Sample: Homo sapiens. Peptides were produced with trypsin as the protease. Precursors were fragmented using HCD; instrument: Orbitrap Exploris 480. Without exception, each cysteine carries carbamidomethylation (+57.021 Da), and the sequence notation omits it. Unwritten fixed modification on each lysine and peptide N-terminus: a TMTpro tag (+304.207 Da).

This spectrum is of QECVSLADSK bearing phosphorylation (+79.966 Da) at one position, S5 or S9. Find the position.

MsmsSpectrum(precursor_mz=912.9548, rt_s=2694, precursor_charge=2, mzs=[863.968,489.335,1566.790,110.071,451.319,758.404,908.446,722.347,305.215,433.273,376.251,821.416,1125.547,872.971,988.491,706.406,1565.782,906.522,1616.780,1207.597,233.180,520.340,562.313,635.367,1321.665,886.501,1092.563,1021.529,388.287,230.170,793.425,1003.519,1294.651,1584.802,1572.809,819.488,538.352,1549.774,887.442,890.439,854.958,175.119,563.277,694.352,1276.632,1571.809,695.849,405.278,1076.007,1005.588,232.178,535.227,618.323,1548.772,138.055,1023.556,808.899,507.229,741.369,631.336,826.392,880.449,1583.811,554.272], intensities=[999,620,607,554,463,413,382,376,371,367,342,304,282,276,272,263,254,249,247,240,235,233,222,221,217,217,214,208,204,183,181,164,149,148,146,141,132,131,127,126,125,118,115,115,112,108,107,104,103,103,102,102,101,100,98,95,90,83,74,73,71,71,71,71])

The site is S9: QECVSLADS(ph)K. Putting the modification on S9 matches b5 at 908.446, b7 at 1092.563 and b8 at 1207.597; putting it on S5 does not.

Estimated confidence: secure, 99%
Peak labels: 863.968 prec-98^2+, 451.319 y1, 908.446 b5, 722.347 b3, 305.215 intact tag, 433.273 b1, 821.416 b4, 706.406 y4-98, 906.522 y6-98, 1207.597 b8, 520.340 y2-98, 562.313 b2, 635.367 y3-98, 1092.563 b7, 1021.529 b6, 793.425 a4, 1003.519 b6-18, 1294.651 y9-98, 819.488 y5-98, 890.439 b5-18, 694.352 a3, 405.278 a1, 1005.588 y7-98, 618.323 y2, 880.449 a5